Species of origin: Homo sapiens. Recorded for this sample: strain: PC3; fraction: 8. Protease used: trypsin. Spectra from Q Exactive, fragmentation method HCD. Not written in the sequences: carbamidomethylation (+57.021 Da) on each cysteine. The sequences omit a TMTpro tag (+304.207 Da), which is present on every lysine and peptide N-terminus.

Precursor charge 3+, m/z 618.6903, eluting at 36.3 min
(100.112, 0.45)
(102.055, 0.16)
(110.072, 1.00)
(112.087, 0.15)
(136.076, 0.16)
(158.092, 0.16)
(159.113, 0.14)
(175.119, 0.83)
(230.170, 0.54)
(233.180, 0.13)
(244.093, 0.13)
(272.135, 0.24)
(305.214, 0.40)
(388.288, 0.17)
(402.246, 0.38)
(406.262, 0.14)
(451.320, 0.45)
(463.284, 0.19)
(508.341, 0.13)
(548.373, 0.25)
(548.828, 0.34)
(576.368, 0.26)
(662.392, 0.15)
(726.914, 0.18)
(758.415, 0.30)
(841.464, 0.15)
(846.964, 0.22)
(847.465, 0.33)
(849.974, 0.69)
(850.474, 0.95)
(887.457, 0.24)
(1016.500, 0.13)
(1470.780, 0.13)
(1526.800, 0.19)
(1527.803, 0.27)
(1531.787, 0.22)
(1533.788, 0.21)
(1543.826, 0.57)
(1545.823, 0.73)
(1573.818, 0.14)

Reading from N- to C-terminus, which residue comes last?
Arginine, i.e. R.

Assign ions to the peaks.
175.119  y1 +R
402.246  y3 +LN
758.415  y6 +INE
887.457  y7 +E
1016.500  y8 +E
406.262  b1 +T
548.828  b4^2 +KEE
662.392  b6^2 +IN
726.914  b7^2 +E
158.092  y1-NH3
272.135  y2-NH3
102.055  immonium E
112.087  immonium R-NH3
305.214  whole tag

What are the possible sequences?
TKEEINELNR, 99%

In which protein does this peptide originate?
Keratin, type II cuticular Hb3 (KRT83, P78385), residues 323 to 332 (other genes whose proteins hold it: 4).

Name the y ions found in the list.
y1, y3, y6, y7 and y8.